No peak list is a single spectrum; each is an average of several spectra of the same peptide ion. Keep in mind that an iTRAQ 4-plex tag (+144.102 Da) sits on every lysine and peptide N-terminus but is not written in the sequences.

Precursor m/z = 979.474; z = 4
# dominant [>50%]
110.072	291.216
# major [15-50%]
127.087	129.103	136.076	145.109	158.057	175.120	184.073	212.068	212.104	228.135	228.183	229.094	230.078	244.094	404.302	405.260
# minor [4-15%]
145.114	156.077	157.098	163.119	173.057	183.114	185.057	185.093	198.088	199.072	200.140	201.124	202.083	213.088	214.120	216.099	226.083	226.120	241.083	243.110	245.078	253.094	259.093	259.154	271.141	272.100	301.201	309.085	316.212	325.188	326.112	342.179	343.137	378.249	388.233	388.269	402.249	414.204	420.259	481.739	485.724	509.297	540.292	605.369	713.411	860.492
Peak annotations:
175.120 y_1 +R
259.154 b_1 +N
509.297 b_3 +IH
414.204 b_6 2+ +NM[+15.9949]G
540.292 y_5-CH4SO
110.072 imm(H)
136.076 imm(Y)
145.109 whole tag
Likeliest peptide: NIHNM[+15.9949]GYVDNNNINQDDPNLADGLKGGLPGM[+15.9949]QR
Conf.: uncertain, 60%

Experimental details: Organism(s): Plasmodium falciparum. Fragmented using HCD.